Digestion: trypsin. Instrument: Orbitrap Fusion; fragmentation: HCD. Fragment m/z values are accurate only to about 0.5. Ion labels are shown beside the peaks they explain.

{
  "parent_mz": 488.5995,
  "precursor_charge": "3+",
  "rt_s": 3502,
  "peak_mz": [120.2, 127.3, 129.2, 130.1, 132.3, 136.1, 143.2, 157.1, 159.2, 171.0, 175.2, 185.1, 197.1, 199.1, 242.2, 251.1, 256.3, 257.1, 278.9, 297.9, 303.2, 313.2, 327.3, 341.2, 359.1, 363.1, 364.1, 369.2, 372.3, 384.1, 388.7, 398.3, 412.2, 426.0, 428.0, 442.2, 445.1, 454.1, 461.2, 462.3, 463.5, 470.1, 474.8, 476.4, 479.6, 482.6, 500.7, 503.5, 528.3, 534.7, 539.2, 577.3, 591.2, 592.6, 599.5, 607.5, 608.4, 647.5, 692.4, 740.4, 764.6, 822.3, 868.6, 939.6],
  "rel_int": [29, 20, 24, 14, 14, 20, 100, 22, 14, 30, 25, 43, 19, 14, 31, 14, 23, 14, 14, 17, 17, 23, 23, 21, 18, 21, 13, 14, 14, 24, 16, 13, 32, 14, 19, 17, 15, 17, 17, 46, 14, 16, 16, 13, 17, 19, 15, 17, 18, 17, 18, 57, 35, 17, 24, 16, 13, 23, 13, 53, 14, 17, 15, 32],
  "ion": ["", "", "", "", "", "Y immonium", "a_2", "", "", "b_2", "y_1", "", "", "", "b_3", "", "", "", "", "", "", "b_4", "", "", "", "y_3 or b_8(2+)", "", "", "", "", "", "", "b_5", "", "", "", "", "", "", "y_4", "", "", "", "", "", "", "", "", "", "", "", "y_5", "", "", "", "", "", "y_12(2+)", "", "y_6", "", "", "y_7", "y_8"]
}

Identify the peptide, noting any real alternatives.
AVAAVIAQYDVTSR
Assignment confidence: confident

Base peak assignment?
mz=143.2; ion=a_2; description=the first 2 residues (AV), charge 1+, minus CO

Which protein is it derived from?
Uncharacterized protein (KEC54_04740, A0AAX3WJX5), residues 14 to 27; the same sequence is also encoded elsewhere (other genes: 1).